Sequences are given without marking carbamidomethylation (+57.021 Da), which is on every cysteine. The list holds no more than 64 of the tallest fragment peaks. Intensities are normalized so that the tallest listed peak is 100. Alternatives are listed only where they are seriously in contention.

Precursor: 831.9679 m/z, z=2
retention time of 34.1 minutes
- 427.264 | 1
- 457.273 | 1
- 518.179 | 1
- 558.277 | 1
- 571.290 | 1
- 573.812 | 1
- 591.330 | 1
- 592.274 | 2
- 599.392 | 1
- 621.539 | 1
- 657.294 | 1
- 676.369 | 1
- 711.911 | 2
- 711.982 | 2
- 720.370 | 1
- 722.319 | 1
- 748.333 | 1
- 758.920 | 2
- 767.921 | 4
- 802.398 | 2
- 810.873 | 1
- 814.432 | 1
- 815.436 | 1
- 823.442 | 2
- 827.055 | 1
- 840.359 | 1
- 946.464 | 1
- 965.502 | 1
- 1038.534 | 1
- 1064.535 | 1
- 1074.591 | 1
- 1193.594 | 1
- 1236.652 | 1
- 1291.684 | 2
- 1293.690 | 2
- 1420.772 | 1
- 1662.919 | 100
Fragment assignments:
ion	m/z
y5+	599.392
y10+	1236.652
y13++	767.921
b4+	427.264
b9+	1064.535
b11+	1291.684
b13++	758.920
b7-H2O+	814.432
b7-NH3+	815.436
b8-NH3+	946.464
parent-NH3++	823.442
parent+	1662.919
Rank 1: KLGQYEIMTQVKPK (confidence 90%)
Modifications: none
Chemical formula: C75H127N19O21S
Mass error: +2.3 ppm
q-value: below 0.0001
Neutral mass: 1661.921 Da

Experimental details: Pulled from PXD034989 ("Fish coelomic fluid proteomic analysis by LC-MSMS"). Cleavage enzyme: trypsin. The mass spectrometer used for acquisition was timsTOF Pro.